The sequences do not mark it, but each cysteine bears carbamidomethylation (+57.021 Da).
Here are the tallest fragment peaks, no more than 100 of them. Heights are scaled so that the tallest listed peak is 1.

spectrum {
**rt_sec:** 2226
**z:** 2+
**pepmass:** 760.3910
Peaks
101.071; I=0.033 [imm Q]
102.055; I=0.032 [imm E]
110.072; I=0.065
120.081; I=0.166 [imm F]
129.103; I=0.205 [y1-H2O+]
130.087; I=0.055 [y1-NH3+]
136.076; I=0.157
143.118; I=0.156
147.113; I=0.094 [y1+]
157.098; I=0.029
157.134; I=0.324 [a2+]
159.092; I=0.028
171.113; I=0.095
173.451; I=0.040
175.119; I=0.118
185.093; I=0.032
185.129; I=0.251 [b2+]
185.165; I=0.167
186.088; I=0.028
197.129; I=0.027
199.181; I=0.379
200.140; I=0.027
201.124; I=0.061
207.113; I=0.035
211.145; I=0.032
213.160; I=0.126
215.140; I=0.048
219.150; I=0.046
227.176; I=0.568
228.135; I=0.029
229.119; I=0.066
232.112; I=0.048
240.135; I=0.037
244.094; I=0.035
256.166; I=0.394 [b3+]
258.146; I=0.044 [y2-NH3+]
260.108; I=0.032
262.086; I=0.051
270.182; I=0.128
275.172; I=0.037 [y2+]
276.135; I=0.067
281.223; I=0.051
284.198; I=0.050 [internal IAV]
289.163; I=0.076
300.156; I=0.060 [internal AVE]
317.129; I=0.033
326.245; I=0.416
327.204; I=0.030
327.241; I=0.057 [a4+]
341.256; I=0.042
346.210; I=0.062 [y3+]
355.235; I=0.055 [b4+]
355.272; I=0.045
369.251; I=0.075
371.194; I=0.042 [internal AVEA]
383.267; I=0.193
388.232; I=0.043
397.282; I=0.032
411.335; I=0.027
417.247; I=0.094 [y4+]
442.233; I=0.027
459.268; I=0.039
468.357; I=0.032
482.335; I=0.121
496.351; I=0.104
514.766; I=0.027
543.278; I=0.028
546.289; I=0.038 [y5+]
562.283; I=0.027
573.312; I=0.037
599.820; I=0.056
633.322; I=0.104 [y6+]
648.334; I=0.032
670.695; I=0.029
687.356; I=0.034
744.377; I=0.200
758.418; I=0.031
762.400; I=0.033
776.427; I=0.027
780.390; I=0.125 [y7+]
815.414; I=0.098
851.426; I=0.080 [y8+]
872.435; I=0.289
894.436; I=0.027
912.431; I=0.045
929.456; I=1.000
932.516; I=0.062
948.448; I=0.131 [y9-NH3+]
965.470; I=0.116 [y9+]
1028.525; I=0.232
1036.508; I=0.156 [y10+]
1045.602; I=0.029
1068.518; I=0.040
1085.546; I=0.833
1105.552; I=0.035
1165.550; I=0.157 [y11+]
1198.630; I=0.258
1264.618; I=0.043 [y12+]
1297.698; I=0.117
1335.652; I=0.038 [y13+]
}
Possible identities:
1. AIAVEANAFSEAAQK | high
Monoisotopic mass: 1518.7678 Da
Mass error: -0.2 ppm
Share of listed intensity explained: 28%
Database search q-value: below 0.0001
Observed mass: 1518.767 Da
Residues the ladder does not order: A1-I2

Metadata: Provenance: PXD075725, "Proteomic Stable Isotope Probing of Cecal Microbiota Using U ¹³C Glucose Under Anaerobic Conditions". Conditions of this sample: organism: mouse cecal microbiota; treatment: 100% U-13C glucose labelling; medium: deoxygenated M9 medium with 0.3 g/L sodium thioglycolate; setting: anaerobic incubation. The sample was digested using trypsin. The instrument in this experiment was Orbitrap Fusion Lumos; ions were fragmented by HCD.